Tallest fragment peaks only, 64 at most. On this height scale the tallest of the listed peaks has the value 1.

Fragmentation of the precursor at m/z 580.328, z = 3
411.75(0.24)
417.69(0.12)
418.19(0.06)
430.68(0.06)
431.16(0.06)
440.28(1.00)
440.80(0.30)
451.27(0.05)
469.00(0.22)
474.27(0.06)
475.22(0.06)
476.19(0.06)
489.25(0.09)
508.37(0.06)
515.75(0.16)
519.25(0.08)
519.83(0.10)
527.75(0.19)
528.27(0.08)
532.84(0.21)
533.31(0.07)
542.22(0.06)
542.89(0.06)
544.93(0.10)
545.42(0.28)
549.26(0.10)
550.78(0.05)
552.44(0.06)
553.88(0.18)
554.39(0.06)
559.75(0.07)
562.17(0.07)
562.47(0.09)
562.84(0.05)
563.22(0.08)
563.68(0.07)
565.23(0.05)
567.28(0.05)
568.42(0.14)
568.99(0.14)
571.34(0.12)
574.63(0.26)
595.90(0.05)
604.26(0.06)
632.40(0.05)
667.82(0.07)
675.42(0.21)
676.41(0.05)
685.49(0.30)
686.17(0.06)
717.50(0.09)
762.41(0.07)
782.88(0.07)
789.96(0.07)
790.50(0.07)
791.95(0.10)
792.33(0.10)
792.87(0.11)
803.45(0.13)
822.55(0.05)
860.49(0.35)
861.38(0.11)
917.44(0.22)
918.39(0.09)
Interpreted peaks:
411.75 b5++
418.19 b1
469.00 b6++
527.75 y9++
532.84 b7++
554.39 b3-H2O
568.42 b8++
574.63 precursor-H2O+++
604.26 y5
675.42 y6
676.41 y6 13C
685.49 b4
717.50 b11++
803.45 y7
822.55 b5
917.44 y8
918.39 y8 13C
Likeliest peptide: [+304.2071]-IGPIHNQAQAVMR
Confidence in the match: near certain
Modifications: a TMTpro tag on the N-terminus
Theoretical neutral mass: 1737.9633 Da
Bonds covered: 7 of 12
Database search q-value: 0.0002
Observed mass: 1737.962 Da
Order not shown by the fragments: G2-I4, Q9-V11, M12-R13

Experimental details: Derived from Streptomyces formicae. Sample conditions: material: whole-cell biomass; medium: SFM agar; time: 5 days growth. The peptides result from digestion with trypsin. For these measurements the instrument was Orbitrap Eclipse and fragmentation was done by CID. The fragment scans are low resolution (about ±0.5 m/z).